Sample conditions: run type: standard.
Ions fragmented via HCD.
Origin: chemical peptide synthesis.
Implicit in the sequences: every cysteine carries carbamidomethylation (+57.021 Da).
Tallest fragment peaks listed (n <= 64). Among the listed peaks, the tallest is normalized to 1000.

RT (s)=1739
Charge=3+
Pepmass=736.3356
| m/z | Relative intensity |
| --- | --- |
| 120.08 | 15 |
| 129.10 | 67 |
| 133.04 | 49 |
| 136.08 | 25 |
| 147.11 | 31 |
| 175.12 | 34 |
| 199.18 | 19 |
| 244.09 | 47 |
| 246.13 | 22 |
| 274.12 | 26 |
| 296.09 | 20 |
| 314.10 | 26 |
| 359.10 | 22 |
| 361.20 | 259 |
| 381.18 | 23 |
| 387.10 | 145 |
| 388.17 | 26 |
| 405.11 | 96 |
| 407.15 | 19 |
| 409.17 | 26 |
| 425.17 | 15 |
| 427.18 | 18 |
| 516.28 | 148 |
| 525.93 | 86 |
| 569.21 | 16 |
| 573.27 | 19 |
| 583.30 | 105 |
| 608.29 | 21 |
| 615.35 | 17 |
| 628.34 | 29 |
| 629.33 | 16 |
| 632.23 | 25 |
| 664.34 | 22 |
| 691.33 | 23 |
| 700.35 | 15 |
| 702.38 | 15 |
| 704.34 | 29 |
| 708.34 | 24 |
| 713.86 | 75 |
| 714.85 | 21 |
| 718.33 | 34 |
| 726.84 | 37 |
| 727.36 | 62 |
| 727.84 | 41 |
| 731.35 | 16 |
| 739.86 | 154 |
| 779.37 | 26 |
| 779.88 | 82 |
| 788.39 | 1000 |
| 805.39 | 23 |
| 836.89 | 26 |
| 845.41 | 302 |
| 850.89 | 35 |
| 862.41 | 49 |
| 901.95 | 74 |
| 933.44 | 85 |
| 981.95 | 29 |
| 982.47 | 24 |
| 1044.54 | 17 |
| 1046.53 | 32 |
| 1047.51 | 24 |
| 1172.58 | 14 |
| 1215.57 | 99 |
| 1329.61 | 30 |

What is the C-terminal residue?
Arginine, symbol R.

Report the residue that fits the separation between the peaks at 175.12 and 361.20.
A residue mass of 186.08, that of tryptophan (W), matches the observed gap of 186.08.

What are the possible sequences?
EDCLNPPSEPRQPNPDWR (firm, 99%)

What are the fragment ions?
133.04 -> C(cam) immonium, 175.12 -> y1, 246.13 -> internal CL-CO, 274.12 -> internal CL, 361.20 -> y2, 387.10 -> b3-H2O, 405.11 -> b3, 583.30 -> y9 2+, 632.23 -> b5, 664.34 -> internal PPSEPR, 691.33 -> y11 2+, 731.35 -> y12-NH3 2+, 739.86 -> y12 2+, 779.37 -> y13-H2O 2+, 779.88 -> y13-NH3 2+, 788.39 -> y13 2+, 836.89 -> y14-NH3 2+, 845.41 -> y14 2+, 901.95 -> y15 2+

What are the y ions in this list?
y1, y2, y9, y11, y12, y13, y14 and y15.

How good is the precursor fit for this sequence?
The calculated value is m/z 736.3360, and the resulting error is -0.5 ppm.

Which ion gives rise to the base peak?
The peak at m/z 788.39 is the ion y13 2+, which here means the last 13 residues (PPSEPRQPNPDWR), charge 2+.